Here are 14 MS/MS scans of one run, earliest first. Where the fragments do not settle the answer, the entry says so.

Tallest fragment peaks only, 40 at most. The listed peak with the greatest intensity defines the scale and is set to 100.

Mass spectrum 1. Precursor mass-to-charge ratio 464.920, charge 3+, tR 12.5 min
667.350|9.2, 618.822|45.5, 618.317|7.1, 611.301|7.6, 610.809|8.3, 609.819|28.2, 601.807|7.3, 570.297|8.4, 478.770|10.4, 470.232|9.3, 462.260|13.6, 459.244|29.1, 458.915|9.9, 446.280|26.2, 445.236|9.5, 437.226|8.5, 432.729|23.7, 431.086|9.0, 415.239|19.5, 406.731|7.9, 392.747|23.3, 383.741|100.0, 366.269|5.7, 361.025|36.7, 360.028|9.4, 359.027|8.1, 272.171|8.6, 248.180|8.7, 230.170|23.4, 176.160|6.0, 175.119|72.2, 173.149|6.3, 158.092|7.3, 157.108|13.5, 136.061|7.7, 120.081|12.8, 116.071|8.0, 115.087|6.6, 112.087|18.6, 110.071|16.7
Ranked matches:
1) RPTDK[+229.1629]EFDR	99%
Mods: a TMT 6/10/11-plex tag on K5; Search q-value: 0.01; Organism: Danio rerio
Peak assignments: 175.119 [y1] | 618.822 [y8 2+] | 459.244 [precursor-NH3 3+] | 609.819 [b8 2+] | 230.170 [intact tag] | 112.087 [R-NH3 immonium] | 462.260 [y5 2+] | 157.108 [y1-H2O] | 120.081 [F immonium] | 478.770 [b6 2+] | 458.915 [precursor-H2O 3+] | 470.232 [b4] | 570.297 [y7 2+] | 158.092 [y1-NH3]

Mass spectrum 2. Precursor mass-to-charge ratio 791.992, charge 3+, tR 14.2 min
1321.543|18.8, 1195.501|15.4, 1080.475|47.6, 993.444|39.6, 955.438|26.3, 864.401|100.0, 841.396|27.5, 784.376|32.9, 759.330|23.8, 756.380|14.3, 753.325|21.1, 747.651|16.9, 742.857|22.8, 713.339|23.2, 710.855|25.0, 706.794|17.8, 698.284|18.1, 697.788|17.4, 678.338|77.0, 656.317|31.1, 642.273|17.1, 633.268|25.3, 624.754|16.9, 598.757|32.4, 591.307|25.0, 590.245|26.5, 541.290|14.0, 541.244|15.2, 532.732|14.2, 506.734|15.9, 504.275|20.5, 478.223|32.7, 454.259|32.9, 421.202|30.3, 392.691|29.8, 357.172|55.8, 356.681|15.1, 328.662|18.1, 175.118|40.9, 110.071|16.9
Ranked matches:
1) [+229.1629]-SHSN[+0.9840]GAGNGS[+79.9663]DSEADSSSLER	90%
Mods: a TMT 6/10/11-plex tag on the N-terminus, deamidation on N4 and phosphorylation on S10; Organism: Danio rerio
Peak assignments: 864.401 [y8] | 678.338 [y6] | 357.172 [b5 2+] | 1080.475 [y10] | 175.118 [y1] | 993.444 [y9] | 454.259 [b2] | 784.376 [b6] | 478.223 [b8 2+] | 598.757 [b11-H3PO4 2+] | 656.317 [b4] | 421.202 [b7 2+] | 392.691 [b6 2+] | 841.396 [b7] | 955.438 [b8] | 591.307 [y5] | 759.330 [precursor-H3PO4 3+] | 713.339 [b5] | 504.275 [y4] | 1321.543 [y13-H3PO4] | 328.662 [b4 2+] | 706.794 [b13-H3PO4 2+] | 642.273 [b12-H3PO4 2+] | 110.071 [H immonium] | 506.734 [b9 2+] | 1195.501 [y11] | 541.244 [b10-H3PO4 2+] | 756.380 [a6] | 541.290 [b3]

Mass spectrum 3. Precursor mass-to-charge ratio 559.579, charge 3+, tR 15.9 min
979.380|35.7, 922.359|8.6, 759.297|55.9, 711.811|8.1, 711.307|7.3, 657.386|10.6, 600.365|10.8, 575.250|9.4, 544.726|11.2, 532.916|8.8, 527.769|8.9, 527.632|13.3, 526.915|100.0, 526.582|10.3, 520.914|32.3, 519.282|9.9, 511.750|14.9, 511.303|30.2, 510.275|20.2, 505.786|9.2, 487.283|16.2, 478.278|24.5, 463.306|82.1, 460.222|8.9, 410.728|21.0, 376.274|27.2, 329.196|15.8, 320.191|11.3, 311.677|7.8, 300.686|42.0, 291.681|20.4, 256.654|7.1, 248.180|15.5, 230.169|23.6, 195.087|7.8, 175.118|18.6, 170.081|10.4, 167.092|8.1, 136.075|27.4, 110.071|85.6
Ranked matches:
1) [+229.1629]-DDDS[+79.9663]DYGHSK[+229.1629]	99%
Mods: a TMT 6/10/11-plex tag on the N-terminus, phosphorylation on S4 and a TMT 6/10/11-plex tag on K10; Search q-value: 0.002; Organism: Danio rerio; Peptide ends: one end was not made by the enzyme
Peak assignments: 526.915 [precursor-H3PO4 3+] | 110.071 [H immonium] | 463.306 [y2] | 759.297 [b5-H3PO4] | 300.686 [y3 2+] | 979.380 [b7-H3PO4] | 136.075 [Y immonium] | 376.274 [y1] | 230.169 [intact tag] | 410.728 [y5 2+] | 291.681 [y3-H2O 2+] | 329.196 [y4 2+] | 320.191 [y4-H2O 2+] | 600.365 [y3] | 657.386 [y4] | 575.250 [b3] | 460.222 [b2] | 922.359 [b6-H3PO4] | 167.092 [internal GH-CO] | 195.087 [internal GH]

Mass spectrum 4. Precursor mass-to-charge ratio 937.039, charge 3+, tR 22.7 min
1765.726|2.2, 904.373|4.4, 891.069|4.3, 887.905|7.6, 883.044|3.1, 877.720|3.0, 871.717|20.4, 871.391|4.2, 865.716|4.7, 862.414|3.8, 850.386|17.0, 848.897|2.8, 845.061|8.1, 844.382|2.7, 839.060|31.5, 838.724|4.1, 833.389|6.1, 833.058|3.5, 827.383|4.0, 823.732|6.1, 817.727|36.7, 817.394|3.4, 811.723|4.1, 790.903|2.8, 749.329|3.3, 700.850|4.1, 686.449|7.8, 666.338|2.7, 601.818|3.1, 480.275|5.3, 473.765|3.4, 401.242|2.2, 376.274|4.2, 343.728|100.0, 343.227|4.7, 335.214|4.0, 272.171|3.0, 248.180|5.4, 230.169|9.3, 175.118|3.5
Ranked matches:
1) [+229.1629]-M[+15.9949]NEEIS[+79.9663]S[+79.9663]DS[+79.9663]ENESADPGRK[+229.1629]	98%
Mods: a TMT 6/10/11-plex tag on the N-terminus, oxidation on M1, phosphorylation on S6, phosphorylation on S7, phosphorylation on S9 and a TMT 6/10/11-plex tag on K19; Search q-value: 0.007; Organism: Danio rerio
Peak assignments: 343.728 [y4 2+] | 230.169 [intact tag] | 686.449 [y4] | 480.275 [y7 2+] | 904.373 [precursor-H3PO4 3+] | 376.274 [y1] | 700.850 [y11-H3PO4 2+] | 335.214 [y4-NH3 2+] | 862.414 [b5] | 749.329 [b4] | 601.818 [y9 2+] | 666.338 [y10 2+] | 401.242 [y5 2+]

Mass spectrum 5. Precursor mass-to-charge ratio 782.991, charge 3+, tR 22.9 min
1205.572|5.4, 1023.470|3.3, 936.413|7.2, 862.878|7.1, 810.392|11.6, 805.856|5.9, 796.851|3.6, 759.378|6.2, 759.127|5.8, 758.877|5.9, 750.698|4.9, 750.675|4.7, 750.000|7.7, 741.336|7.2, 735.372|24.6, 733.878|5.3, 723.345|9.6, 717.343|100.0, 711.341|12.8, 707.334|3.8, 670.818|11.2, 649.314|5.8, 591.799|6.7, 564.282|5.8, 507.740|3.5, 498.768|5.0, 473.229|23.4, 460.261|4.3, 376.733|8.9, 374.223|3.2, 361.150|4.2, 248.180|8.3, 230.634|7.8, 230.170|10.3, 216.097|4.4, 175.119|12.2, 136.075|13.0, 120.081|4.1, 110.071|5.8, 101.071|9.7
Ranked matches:
1) [+229.1629]-SGPHSDS[+79.9663]GSLS[+79.9663]PSWDRER isolated at M+1	45%
2) [+229.1629]-SGPHSDSGS[+79.9663]LS[+79.9663]PSWDRER isolated at M+1	35%
The site of the modification is ambiguous.
Peak assignments, taking the likeliest candidate: 473.229 [y7 2+] | 175.119 [y1] | 810.392 [b6] | 230.170 [intact tag] | 230.634 [y3 2+] | 750.000 [precursor-H3PO4 3+] | 564.282 [y9-H3PO4 2+] | 110.071 [H immonium] | 460.261 [y3] | 507.740 [y8-H3PO4 2+] | 1023.470 [b9-H3PO4] | 374.223 [b2]

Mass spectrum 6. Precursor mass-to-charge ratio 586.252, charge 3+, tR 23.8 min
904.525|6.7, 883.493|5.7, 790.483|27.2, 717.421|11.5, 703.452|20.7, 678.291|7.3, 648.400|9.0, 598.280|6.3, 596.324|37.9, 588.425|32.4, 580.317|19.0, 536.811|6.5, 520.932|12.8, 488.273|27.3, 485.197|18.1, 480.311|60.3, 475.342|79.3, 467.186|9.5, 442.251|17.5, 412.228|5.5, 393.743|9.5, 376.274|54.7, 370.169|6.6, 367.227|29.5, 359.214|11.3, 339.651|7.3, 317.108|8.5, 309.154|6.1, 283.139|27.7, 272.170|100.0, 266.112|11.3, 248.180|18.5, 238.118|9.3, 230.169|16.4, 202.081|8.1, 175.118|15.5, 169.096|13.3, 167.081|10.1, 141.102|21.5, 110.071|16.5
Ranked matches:
1) [+229.1629]-HLPAS[+79.9663]PS[+79.9663]PAGT[+79.9663]PR	98%
Mods: a TMT 6/10/11-plex tag on the N-terminus, phosphorylation on S5, phosphorylation on S7 and phosphorylation on T11; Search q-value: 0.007; Organism: Danio rerio
Peak assignments: 272.170 [y2] | 480.311 [b2] | 367.227 [b1] | 580.317 [y6-H3PO4] | 110.071 [H immonium] | 230.169 [intact tag] | 175.118 [y1] | 717.421 [b5-H3PO4] | 359.214 [b5-H3PO4 2+] | 648.400 [b4] | 678.291 [y6] | 339.651 [y6 2+] | 412.228 [y4-H3PO4]

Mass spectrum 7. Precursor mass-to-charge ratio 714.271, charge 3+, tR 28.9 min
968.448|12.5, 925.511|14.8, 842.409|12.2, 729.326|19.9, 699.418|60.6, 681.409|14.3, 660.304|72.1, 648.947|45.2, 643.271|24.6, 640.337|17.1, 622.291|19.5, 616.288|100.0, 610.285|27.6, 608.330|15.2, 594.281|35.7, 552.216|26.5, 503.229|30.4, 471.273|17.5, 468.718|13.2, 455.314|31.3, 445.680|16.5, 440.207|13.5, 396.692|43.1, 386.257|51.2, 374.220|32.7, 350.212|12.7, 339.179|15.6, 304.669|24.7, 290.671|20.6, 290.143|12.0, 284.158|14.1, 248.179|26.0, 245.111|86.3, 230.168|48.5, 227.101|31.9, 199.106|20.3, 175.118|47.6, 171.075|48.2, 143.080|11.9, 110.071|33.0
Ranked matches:
1) [+229.1629]-SGPHS[+79.9663]DSGS[+79.9663]LS[+79.9663]PSWDR	95%
Mods: a TMT 6/10/11-plex tag on the N-terminus, phosphorylation on S5, phosphorylation on S9 and phosphorylation on S11; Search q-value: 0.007; Organism: Danio rerio
Peak assignments: 660.304 [y5] | 230.168 [intact tag] | 175.118 [y1] | 396.692 [b6-H3PO4 2+] | 110.071 [H immonium] | 374.220 [b2] | 552.216 [b9-H3PO4 2+] | 304.669 [b4 2+] | 729.326 [y6-H3PO4] | 471.273 [b3] | 445.680 [b6 2+] | 339.179 [b5-H3PO4 2+] | 608.330 [b4] | 440.207 [b7-H3PO4 2+] | 468.718 [b8-H3PO4 2+] | 842.409 [y7-H3PO4] | 290.143 [y2]

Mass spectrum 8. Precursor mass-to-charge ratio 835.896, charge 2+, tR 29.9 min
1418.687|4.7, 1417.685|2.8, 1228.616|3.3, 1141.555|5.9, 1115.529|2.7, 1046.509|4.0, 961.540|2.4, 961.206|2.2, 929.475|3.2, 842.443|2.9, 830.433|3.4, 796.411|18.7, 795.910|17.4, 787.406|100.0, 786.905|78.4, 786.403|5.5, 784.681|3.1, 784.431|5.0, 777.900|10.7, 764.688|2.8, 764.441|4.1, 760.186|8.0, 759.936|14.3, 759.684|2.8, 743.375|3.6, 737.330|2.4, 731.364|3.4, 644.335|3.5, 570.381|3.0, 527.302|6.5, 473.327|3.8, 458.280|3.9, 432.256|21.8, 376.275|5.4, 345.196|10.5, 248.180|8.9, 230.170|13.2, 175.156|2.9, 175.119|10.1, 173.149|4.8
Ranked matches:
1) [+229.1629]-DLS[+79.9663]SEVSPDASVR	99%
Mods: a TMT 6/10/11-plex tag on the N-terminus and phosphorylation on S3; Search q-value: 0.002; Peptide ends: one end was not made by the enzyme
Peak assignments: 787.406 [precursor-H3PO4 2+ M+1] | 786.905 [precursor-H3PO4 2+] | 432.256 [y4] | 230.170 [intact tag] | 345.196 [b1] | 175.119 [y1] | 527.302 [b3-H3PO4] | 1141.555 [b9-H3PO4] | 1046.509 [y10] | 458.280 [b2] | 743.375 [b5-H3PO4] | 644.335 [y6] | 731.364 [y7] | 830.433 [y8] | 1228.616 [y12-H3PO4] | 929.475 [b7-H3PO4] | 842.443 [b6-H3PO4] | 1115.529 [y11-H3PO4]

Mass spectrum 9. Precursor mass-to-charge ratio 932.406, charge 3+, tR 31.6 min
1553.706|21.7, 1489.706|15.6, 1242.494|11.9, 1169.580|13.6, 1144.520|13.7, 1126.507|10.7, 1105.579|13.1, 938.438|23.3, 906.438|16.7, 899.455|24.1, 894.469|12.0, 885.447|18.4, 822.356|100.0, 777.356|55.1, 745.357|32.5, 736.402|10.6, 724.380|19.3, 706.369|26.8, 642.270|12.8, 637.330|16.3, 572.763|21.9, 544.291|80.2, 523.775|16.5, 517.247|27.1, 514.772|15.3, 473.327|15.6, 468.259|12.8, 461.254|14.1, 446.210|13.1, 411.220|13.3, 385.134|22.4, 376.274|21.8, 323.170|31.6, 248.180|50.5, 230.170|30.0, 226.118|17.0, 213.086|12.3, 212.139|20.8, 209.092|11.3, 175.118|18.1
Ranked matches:
1) [+229.1629]-SGST[+79.9663]PT[+79.9663]PPQPN[+0.9840]GDSSTSAVIM[+15.9949]TTR	90%
Mods: a TMT 6/10/11-plex tag on the N-terminus, phosphorylation on T4, phosphorylation on T6, deamidation on N11 and oxidation on M21; Organism: Danio rerio
Peak assignments: 822.356 [b6-H3PO4] | 544.291 [b4-H3PO4] | 777.356 [y15 2+] | 745.357 [y15-CH4SO 2+] | 323.170 [internal PPQ] | 230.170 [intact tag] | 938.438 [y18 2+] | 385.134 [internal PN[+0.9840]GD] | 1553.706 [y15] | 175.118 [y1] | 226.118 [internal PQ] | 906.438 [y18-CH4SO 2+] | 637.330 [y5] | 1489.706 [y15-CH4SO] | 461.254 [b3] | 1144.520 [b9-H3PO4] | 1169.580 [y11] | 1105.579 [y11-CH4SO] | 642.270 [b4] | 213.086 [internal PN[+0.9840]] | 894.469 [y8] | 1242.494 [b9] | 736.402 [y6]

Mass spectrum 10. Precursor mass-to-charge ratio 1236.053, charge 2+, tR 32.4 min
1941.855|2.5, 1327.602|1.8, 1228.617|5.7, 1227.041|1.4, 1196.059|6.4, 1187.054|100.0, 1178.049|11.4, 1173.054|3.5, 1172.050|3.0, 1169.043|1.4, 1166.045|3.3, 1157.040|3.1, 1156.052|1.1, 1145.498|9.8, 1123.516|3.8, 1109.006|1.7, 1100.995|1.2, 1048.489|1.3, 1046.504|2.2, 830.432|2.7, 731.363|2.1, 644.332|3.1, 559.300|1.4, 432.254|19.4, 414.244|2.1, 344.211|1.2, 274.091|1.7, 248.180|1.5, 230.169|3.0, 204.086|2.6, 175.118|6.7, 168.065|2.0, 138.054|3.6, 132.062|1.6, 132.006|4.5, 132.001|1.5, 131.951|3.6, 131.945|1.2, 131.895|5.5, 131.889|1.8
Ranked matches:
1) [+229.1629]-NSQASYAGDLSSEM[+15.9949]S[+79.9663]SVASVR	20%
2) [+229.1629]-NSQASYAGDLSSEM[+15.9949]SS[+79.9663]VASVR	15%
3) [+229.1629]-NSQASYAGDLSS[+79.9663]EM[+15.9949]SSVASVR	15%
4) [+229.1629]-NSQASYAGDLS[+79.9663]SEM[+15.9949]SSVASVR	15%
The site of the modification is ambiguous.
Peak assignments, taking the likeliest candidate: 1187.054 [precursor-H3PO4 2+] | 432.254 [y4] | 175.118 [y1] | 1123.516 [b9] | 230.169 [intact tag] | 1941.855 [b17-H3PO4] | 414.244 [y4-H2O] | 1227.041 [precursor-H2O 2+] | 559.300 [b3] | 344.211 [b1]

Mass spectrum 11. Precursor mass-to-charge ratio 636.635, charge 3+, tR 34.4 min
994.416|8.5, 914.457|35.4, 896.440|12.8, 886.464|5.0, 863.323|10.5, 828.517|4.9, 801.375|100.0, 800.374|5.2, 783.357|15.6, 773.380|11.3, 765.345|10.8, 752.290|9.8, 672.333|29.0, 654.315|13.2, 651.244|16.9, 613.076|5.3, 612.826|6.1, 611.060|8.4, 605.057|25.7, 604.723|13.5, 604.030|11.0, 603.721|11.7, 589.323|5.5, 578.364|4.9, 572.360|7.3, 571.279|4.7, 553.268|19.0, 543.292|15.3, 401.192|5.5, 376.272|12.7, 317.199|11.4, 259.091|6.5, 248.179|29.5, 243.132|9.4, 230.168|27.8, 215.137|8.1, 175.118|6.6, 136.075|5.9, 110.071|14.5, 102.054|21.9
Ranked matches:
1) [+229.1629]-SPEEEILETPRS[+79.9663]PD	95%
Mods: a TMT 6/10/11-plex tag on the N-terminus and phosphorylation on S12; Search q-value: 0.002; Organism: Danio rerio; Peptide ends: one end was not made by the enzyme
Peak assignments: 801.375 [b5] | 914.457 [b6] | 672.333 [b4] | 230.168 [intact tag] | 102.054 [E immonium] | 553.268 [y5-H3PO4] | 651.244 [y5] | 783.357 [b5-H2O] | 543.292 [b3] | 654.315 [y6-H3PO4] | 896.440 [b6-H2O] | 317.199 [b1] | 773.380 [a5] | 863.323 [y7-H2O] | 752.290 [y6] | 243.132 [internal EI] | 994.416 [y8] | 215.137 [internal EI-CO] | 259.091 [internal EE] | 886.464 [a6]

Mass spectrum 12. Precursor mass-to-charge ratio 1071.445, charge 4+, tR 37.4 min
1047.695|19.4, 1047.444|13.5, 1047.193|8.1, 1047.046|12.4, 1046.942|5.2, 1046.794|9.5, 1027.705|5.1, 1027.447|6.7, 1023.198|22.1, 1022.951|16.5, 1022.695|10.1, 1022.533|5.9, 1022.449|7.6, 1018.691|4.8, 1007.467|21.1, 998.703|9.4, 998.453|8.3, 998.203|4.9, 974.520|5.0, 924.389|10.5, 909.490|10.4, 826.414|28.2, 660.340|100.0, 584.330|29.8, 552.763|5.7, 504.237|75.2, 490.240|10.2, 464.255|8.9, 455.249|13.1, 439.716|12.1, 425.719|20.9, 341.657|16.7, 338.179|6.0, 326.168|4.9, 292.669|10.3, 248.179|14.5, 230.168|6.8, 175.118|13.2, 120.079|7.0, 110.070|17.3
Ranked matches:
1) [+229.1629]-ERS[+79.9663]PVEPPLMEEEQHEEMGYQHGYS[+79.9663]PS[+79.9663]PPQYR	80%
Peak assignments: 660.340 [y5] | 504.237 [b6 2+] | 584.330 [b3-H3PO4] | 826.414 [y7-H3PO4] | 1007.467 [b6] | 1047.695 [precursor-H3PO4 4+ M+3] | 110.070 [H immonium] | 341.657 [b3 2+] | 1047.444 [precursor-H3PO4 4+ M+2] | 175.118 [y1] | 455.249 [b6-H3PO4 2+] | 439.716 [b5 2+] | 924.389 [y7] | 909.490 [b6-H3PO4] | 292.669 [b3-H3PO4 2+] | 1047.193 [precursor-H3PO4 4+ M+1] | 230.168 [intact tag] | 338.179 [y2] | 552.763 [b7 2+] | 1046.942 [precursor-H3PO4 4+] | 326.168 [internal PVE]

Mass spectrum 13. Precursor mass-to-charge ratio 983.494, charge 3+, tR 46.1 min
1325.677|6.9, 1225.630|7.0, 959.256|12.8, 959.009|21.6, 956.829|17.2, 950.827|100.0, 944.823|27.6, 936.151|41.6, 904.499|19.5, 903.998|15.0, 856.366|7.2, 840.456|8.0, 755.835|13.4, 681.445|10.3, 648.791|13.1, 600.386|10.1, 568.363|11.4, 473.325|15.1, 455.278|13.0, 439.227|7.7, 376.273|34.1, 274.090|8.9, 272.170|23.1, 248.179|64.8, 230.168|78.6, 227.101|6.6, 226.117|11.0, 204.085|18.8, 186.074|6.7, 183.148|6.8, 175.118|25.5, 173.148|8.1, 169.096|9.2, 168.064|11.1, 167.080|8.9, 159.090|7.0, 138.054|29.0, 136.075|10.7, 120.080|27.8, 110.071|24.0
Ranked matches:
1) [+229.1629]-PGALLC[+57.0215]C[+57.0215]TS[+79.9663]ELIVNK[+229.1629]GEETYR	65%
2) [+229.1629]-PGALLC[+57.0215]C[+57.0215]T[+79.9663]SELIVNK[+229.1629]GEETYR	25%
The site of the modification is ambiguous.
Organism: Danio rerio
Peak assignments, taking the likeliest candidate: 950.827 [precursor-H3PO4 3+] | 230.168 [intact tag] | 175.118 [y1] | 455.278 [b3] | 568.363 [b4] | 136.075 [Y immonium] | 681.445 [b5] | 840.456 [y12 2+] | 439.227 [y3] | 1225.630 [y8]

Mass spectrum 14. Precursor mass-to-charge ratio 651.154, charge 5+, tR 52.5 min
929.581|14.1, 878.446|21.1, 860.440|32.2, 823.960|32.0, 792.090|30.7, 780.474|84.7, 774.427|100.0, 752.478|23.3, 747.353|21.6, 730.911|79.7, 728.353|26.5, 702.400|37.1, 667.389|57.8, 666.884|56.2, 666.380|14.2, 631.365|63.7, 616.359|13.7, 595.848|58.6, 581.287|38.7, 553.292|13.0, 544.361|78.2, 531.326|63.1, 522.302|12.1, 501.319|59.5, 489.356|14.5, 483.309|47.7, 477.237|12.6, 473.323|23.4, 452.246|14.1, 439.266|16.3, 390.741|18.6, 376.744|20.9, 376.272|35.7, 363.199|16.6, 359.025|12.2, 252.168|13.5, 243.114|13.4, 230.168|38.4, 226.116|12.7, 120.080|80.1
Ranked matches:
1) [+229.1629]-AS[+79.9663]IPSLPPSVAEFVSGAAAEC[+57.0215]K[+229.1629]PAK[+229.1629]	95%
Mods: a TMT 6/10/11-plex tag on the N-terminus, phosphorylation on S2, carbamidomethylation on C21, a TMT 6/10/11-plex tag on K22 and a TMT 6/10/11-plex tag on K25; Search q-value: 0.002; Organism: Danio rerio; Peptide ends: one end was not made by the enzyme
Peak assignments: 774.427 [y11 2+] | 780.474 [b6-H3PO4] | 120.080 [F immonium] | 730.911 [y10 2+] | 544.361 [y3] | 631.365 [y7 2+] | 531.326 [y5 2+] | 595.848 [y6 2+] | 667.389 [b5-H3PO4] | 666.884 [y8 2+] | 483.309 [b3-H3PO4] | 581.287 [b3] | 230.168 [intact tag] | 702.400 [y9 2+] | 376.272 [y1] | 860.440 [b6-H2O] | 823.960 [y12 2+] | 792.090 [y19 3+] | 747.353 [b5-H2O] | 878.446 [b6] | 452.246 [internal PPSVA] | 553.292 [a3]

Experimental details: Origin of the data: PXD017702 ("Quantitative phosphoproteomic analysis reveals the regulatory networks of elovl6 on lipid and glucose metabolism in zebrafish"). The sample was obtained from Danio rerio. Sample conditions: material: liver; extract: IMAC phosphopeptide enrichment; tmt mix: wild type and elovl6 knockout livers. Cleaved with trypsin. Setup: Q Exactive Plus, HCD.